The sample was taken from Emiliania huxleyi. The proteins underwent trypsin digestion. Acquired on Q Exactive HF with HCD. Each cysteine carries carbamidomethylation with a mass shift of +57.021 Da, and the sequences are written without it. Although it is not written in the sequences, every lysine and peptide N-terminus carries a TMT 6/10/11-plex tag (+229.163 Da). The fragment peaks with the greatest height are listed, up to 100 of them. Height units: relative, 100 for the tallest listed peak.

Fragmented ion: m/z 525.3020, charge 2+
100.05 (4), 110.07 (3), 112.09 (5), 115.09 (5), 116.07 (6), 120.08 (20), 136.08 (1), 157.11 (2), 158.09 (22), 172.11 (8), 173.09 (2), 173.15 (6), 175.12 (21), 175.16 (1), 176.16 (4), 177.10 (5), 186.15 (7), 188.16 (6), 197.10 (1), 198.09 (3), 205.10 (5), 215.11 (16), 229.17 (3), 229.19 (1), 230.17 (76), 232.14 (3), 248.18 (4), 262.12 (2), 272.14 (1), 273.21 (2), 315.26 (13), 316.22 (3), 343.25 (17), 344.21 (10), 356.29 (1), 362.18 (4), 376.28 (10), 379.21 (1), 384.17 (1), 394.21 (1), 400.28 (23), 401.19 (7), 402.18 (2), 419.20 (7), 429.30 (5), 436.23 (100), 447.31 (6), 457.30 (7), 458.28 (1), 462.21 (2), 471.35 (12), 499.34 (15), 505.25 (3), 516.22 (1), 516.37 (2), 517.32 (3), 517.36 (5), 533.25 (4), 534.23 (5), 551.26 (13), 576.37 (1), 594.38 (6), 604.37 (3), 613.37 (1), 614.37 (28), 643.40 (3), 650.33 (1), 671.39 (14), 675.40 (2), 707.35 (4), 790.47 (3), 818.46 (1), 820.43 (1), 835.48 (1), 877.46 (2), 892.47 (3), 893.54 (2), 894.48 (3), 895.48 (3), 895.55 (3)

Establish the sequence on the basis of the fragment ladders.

Neutral precursor mass: 1048.589 Da, from m/z 525.3020 at charge 2+.

y series (read from the C-terminus; start 19.018, water plus a proton):
y1 175.12: +156.10 = R
y2 232.14: +57.02 = G
y3 379.21: +147.07 = F
y4 436.23: +57.02 = G
y5 551.26: +115.03 = a gap consistent with D
y6 650.33: +99.07 = V
y7 707.35: +57.02 = G
MH+ exceeds the last y ion by 342.25, corresponding to L/I with the terminal +229.16

Starting from a proton (1.007), the b series reads from the N-terminus:
b1 343.25: +342.24 = L/I with the terminal +229.16
b2 400.28: +57.03 = G
b3 499.34: +99.06 = V
b4 614.37: +115.03 = a gap consistent with D
b5 671.39: +57.02 = G
b6 818.46: +147.07 = F
Last b ion to MH+ minus water: 213.13 = a gap, perhaps G + R, or N + V

Partial sequence: LGV<115.03>GFGR. Leu and Ile weigh the same, so both are written L.

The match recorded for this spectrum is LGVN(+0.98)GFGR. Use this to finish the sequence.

N(+0.98) weighs 115.027, for the gap of 115.03.
Its calculated mass is 1048.587 Da, and the precursor gives 1048.589.

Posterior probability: 0.99
Ions assigned:
112.09 → R-NH3 immonium
120.08 → F immonium
157.11 → y1-H2O
158.09 → y1-NH3
175.12 → y1
177.10 → internal GF-CO
205.10 → internal GF
215.11 → y2-NH3
230.17 → intact tag
232.14 → y2
262.12 → internal GFG
315.26 → a1
343.25 → b1
362.18 → y3-NH3
379.21 → y3
400.28 → b2
419.20 → y4-NH3
436.23 → y4
471.35 → a3
499.34 → b3
534.23 → y5-NH3
551.26 → y5
614.37 → b4
643.40 → a5
650.33 → y6
671.39 → b5
707.35 → y7
790.47 → a6
818.46 → b6